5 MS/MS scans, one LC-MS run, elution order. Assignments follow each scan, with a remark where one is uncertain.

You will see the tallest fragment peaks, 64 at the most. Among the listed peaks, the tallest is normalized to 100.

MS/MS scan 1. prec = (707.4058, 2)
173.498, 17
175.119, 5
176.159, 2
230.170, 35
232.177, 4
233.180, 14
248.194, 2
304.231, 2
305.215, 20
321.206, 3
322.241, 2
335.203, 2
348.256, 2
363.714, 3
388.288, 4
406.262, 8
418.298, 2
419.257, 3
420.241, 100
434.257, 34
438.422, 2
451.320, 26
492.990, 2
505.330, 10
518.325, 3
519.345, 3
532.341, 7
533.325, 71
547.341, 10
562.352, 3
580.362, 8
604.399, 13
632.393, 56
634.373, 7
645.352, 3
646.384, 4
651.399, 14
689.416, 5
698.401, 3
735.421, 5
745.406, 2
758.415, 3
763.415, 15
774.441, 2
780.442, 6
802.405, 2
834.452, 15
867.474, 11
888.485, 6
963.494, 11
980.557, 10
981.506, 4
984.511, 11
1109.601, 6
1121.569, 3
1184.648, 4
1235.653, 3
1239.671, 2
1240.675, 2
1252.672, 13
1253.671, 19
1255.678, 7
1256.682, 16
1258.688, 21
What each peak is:
305.215,whole tag
406.262,a1
434.257,b1
451.320,y1
519.345,a2
547.341,b2
562.352,y2-H2O
580.362,y2
634.373,b3
651.399,y3
698.401,precursor-H2O^2+
735.421,a4
745.406,b4-H2O
763.415,b4
780.442,y4
834.452,b5
867.474,y5
963.494,b6
980.557,y6
ID: [+304.2071]-ELSEAEK[+304.2071] (95%)
Precursor error: -2.7 ppm; Matched intensity: 30%; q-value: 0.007

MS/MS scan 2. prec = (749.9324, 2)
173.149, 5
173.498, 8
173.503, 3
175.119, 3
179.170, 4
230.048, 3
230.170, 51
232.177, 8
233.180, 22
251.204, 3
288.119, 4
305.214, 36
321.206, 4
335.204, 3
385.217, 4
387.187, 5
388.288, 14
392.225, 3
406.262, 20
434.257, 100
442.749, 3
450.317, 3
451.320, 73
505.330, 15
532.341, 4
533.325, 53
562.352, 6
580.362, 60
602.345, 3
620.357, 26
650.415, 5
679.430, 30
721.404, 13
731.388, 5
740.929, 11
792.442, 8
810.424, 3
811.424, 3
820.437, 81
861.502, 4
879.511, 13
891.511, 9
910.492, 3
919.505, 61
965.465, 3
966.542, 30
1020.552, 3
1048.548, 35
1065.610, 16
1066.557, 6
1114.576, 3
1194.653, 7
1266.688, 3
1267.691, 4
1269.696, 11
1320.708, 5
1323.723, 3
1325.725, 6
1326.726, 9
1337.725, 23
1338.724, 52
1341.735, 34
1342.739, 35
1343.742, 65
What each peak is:
288.119,internal SEA
305.214,whole tag
387.187,internal VSEA
406.262,a1
434.257,b1
451.320,y1
505.330,a2
533.325,b2
562.352,y2-H2O
580.362,y2
602.345,b3-H2O
620.357,b3
679.430,y3
731.388,b4-H2O
740.929,precursor-H2O^2+
792.442,a5
820.437,b5
861.502,y5-H2O
879.511,y5
891.511,a6
919.505,b6
966.542,y6
1020.552,a7
1048.548,b7
1065.610,y7
ID: [+304.2071]-EVSEAVEK[+304.2071] (85%)
Precursor error: -2.2 ppm; Matched intensity: 61%; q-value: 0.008

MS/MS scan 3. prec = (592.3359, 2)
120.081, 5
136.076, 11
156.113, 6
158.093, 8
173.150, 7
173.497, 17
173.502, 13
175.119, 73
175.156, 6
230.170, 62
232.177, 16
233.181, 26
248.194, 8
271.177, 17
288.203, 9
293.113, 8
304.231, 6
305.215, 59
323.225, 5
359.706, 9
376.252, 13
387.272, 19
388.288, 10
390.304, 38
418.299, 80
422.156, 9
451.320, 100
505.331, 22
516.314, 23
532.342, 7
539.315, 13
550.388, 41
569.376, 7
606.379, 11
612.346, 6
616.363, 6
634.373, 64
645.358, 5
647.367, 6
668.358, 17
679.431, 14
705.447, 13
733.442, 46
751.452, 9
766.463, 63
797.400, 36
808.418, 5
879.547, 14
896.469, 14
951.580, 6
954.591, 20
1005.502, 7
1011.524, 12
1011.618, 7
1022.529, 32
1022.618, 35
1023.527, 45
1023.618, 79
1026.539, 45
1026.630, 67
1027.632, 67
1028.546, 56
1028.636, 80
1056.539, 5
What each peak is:
136.076,Y immonium
158.093,y1-NH3
175.119,y1
271.177,y2-NH3
288.203,y2
305.215,whole tag
387.272,y3
516.314,y4
539.315,b2
645.358,y5
668.358,b3
797.400,b4
896.469,b5
ID: [+304.2071]-YAEEVIR (70%)

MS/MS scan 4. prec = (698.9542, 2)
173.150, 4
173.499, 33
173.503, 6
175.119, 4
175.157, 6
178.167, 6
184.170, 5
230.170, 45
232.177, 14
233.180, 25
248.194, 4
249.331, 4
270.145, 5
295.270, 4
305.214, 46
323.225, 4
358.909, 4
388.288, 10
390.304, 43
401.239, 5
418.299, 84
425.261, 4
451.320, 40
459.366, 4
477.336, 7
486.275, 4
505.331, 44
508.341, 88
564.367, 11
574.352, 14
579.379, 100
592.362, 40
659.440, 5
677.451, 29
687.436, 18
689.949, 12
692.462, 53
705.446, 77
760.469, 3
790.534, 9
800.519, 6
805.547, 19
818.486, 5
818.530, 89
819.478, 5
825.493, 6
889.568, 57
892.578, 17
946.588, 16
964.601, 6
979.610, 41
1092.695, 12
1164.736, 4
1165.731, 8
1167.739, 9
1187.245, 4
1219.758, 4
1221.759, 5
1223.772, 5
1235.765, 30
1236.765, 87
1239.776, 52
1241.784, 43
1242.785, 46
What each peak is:
305.214,whole tag
390.304,a1
401.239,internal SSII
418.299,b1
451.320,y1
477.336,a2
505.331,b2
564.367,a3
574.352,b3-H2O
579.379,y2
592.362,b3
677.451,a4
687.436,b4-H2O
689.949,precursor-H2O^2+
692.462,y3
705.446,b4
790.534,a5
800.519,b5-H2O
805.547,y4
818.530,b5
892.578,y5
946.588,b6
979.610,y6
ID: [+304.2071]-ISSIIQK[+304.2071] (70%); or [+304.2071]-LSSILQK[+304.2071] (10%); or [+304.2071]-LSSLLQK[+304.2071] (10%)
I/L variants: identical fragment masses.

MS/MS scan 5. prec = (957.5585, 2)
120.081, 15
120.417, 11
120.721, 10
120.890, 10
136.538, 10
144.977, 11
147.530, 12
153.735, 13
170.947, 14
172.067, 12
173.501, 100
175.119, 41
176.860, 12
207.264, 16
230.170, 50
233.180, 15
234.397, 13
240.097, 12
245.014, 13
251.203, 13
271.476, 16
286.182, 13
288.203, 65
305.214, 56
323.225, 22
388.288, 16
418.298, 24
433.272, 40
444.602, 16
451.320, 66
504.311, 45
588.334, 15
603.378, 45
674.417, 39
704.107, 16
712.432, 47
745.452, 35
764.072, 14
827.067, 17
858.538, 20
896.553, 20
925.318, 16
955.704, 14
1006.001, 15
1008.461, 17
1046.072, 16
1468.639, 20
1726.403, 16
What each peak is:
120.081,F immonium
305.214,whole tag
433.272,b1
451.320,y1
504.311,b2
603.378,b3
674.417,b4
712.432,y4
745.452,b5
858.538,b6
896.553,y6
ID: [+304.2071]-QAVAALC[+57.0215]ALGGFK[+304.2071] (98%)
Precursor error: -1.5 ppm; Matched intensity: 37%; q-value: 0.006

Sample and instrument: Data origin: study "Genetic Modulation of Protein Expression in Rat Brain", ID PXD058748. The biological material was derived from Rattus norvegicus. Experimental condition: material: whole brain. Proteins were proteolysed with trypsin. Peptides were fragmented with HCD and the spectra were recorded on Orbitrap Fusion.